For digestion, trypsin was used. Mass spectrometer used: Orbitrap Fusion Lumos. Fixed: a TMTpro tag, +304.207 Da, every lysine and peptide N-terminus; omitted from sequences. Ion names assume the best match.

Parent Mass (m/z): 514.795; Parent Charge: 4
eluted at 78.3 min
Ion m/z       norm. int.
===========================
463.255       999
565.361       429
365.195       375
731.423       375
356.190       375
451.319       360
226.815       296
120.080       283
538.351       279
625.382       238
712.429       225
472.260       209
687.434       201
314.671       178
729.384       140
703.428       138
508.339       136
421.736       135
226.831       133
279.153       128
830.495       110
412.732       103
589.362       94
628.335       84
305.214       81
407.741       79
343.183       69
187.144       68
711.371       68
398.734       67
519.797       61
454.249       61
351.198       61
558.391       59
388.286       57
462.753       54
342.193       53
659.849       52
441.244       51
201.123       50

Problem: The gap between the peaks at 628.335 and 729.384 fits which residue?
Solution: For a gap of 101.049, the match is threonine (T), with residue mass 101.048.

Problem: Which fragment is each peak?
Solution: 451.319 y1; 538.351 y2; 625.382 y3; 279.153 b2^2; 628.335 b3; 314.671 b3^2; 729.384 b4; 365.195 b4^2; 421.736 b5^2; 472.260 b6^2; 659.849 b9^2; 711.371 b4-H2O; 356.190 b4-H2O^2; 412.732 b5-H2O^2; 463.255 b6-H2O^2; 519.797 b7-H2O^2; 201.123 LS internal; 120.080 Imm-F; 305.214 cleaved tag

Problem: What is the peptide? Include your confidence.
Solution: HDATITLFDLSSK (prob. 99%)